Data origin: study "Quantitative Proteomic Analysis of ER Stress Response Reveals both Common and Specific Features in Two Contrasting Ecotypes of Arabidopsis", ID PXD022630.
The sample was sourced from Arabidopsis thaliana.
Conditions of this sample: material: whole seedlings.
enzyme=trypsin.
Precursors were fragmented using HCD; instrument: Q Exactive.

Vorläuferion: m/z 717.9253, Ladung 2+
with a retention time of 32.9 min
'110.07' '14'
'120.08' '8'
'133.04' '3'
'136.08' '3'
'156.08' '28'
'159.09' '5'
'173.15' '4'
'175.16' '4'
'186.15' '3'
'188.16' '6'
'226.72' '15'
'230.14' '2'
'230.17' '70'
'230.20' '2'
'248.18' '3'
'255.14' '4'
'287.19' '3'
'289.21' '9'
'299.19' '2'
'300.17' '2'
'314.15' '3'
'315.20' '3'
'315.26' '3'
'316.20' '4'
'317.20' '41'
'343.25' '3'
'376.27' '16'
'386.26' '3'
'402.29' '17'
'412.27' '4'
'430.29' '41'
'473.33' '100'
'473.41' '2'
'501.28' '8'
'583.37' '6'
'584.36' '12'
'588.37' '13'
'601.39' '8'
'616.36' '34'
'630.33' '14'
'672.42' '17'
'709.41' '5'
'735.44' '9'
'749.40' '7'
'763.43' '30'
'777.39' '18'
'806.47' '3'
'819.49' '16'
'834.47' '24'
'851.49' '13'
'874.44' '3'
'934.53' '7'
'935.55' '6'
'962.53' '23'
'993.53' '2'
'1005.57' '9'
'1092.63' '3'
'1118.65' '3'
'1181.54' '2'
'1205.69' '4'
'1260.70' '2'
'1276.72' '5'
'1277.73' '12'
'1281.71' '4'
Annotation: 120.08 is F immonium; 159.09 is W immonium; 230.17 is intact tag; 289.21 is a1; 300.17 is internal-LW; 317.20 is b1; 376.27 is y1; 402.29 is a2; 412.27 is b2-H2O; 430.29 is b2; 473.33 is y2; 583.37 is y3-H2O; 584.36 is y3-NH3; 588.37 is a3; 601.39 is y3; 616.36 is b3; 672.42 is y4; 709.41 is parent-NH3²⁺; 735.44 is a4; 763.43 is b4; 806.47 is a5; 819.49 is y5; 834.47 is b5; 934.53 is a6; 962.53 is b6; 1005.57 is y6; 1118.65 is y7
Possible identities:
#1 [TMT6plex]-SLWFAQPK[TMT6plex], probability 0.99
Mods: a TMT 6/10/11-plex tag on the N-terminus and a TMT 6/10/11-plex tag on K8
Theoretical neutral mass: 1433.8437 Da
Precursor error: -5.3 ppm
Termini: one end was not made by the enzyme
Order not fixed by the main ion series: none